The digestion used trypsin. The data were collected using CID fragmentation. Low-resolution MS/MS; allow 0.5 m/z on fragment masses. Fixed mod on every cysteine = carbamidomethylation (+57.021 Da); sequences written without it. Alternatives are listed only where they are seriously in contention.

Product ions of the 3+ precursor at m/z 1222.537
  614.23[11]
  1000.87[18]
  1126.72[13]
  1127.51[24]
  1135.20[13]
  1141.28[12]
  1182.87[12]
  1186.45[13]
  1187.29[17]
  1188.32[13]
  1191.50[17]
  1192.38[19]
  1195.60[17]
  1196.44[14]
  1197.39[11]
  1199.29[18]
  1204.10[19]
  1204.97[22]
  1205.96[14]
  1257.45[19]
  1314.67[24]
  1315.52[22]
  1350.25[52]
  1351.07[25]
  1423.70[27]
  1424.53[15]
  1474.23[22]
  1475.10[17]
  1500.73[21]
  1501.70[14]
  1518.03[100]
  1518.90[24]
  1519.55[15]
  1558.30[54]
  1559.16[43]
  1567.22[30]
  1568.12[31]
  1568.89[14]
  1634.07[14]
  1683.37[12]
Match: ATGATMVSTFADMEGEETFDSSFLGHADEVVEER - strong
Mods: none
Monoisotopic mass: 3664.5821 Da
Bond coverage: 8 of 33
Observed mass: 3664.589 Da
Peak identities: b7-H2O or y5-NH3 = 614.23, y21^2+ = 1191.50, y22^2+ = 1257.45, y23^2+ = 1314.67, y24^2+ = 1350.25, y25^2+ = 1423.70, y26^2+ = 1474.23, y27^2+ or b29^2+ = 1518.03, y28-H2O^2+ = 1558.30, y28^2+ = 1567.22, y30^2+ = 1683.37